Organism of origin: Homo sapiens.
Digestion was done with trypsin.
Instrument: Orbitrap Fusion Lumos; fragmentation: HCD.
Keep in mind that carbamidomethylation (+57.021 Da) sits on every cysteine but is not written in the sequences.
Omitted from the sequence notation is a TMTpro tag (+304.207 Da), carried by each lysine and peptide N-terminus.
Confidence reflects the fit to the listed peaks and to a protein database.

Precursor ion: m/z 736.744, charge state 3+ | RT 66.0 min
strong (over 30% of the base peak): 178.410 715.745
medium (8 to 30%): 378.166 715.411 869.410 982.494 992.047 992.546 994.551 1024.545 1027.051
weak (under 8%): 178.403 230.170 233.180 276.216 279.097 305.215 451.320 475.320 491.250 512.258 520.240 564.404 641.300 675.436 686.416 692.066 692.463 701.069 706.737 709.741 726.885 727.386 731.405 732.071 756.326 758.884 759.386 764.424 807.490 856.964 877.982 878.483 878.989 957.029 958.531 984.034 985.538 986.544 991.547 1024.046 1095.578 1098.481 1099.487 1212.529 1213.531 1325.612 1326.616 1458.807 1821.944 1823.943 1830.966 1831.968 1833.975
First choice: M[+15.9949]ANITSSQILDQLK with a sodium ion in place of a proton (+21.982 Da); the site is not settled
Confidence: low, 40%
Other contenders: nothing close
Precursor neutral mass: 2207.210 Da
Explained peaks:
whole tag: 305.215
y1: 451.320
y2: 564.404
y3-NH3: 675.436
b4-CH4SO: 686.416
y3: 692.463
parent-CH4SO+++: 715.411
y13++: 878.989
y10: 1458.807